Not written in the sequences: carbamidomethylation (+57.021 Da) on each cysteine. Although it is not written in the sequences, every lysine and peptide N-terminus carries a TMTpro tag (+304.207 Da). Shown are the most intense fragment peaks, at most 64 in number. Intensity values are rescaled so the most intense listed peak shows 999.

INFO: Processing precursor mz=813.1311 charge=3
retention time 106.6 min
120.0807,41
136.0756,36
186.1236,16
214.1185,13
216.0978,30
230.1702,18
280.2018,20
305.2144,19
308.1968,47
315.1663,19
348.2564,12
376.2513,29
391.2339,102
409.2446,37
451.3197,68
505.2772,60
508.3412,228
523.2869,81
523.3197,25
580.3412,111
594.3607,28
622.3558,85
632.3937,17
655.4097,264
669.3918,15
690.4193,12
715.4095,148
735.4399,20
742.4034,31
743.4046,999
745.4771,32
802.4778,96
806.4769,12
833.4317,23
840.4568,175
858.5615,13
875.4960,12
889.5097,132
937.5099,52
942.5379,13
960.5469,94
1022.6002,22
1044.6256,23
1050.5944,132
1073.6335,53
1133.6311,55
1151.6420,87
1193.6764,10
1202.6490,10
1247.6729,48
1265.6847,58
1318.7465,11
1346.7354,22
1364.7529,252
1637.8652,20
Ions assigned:
451.3197,y1
508.3412,y2
655.4097,y3
802.4778,y4
889.5097,y5
960.5469,y6
1073.6335,y7
376.2513,b1
523.3197,b2
580.3412,b3
743.4046,b4
840.4568,b5
937.5099,b6
1050.5944,b7
1151.6420,b8
1265.6847,b9
1364.7529,b10
942.5379,y6-H2O
1133.6311,b8-H2O
1247.6729,b9-H2O
1346.7354,b10-H2O
348.2564,a1
715.4095,a4
1022.6002,a7
186.1236,internal NV-CO
214.1185,internal NV
216.0978,internal TN
308.1968,internal PPL
315.1663,internal TNV
409.2446,internal PPLT
523.2869,internal PPLTN
622.3558,internal PPLTNV
120.0807,imm. F
136.0756,imm. Y
305.2144,whole tag
Top hit: AFGYPPLTNVLASFFGK, 99%
Molecular formula: C106[13C]14H179N21[15N]4O28
Theoretical neutral mass: 2436.3702 Da
Matched intensity: 88%
Bonds covered: 16 of 16
Neutral mass: 2436.371 Da
Residues the ladder does not order: none

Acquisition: Species of origin: Rattus norvegicus. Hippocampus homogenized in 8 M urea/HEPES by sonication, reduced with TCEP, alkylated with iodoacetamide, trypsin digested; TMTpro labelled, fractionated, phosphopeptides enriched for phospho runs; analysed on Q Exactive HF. Enzyme used for proteolysis: trypsin. Acquisition was done on Q Exactive HF.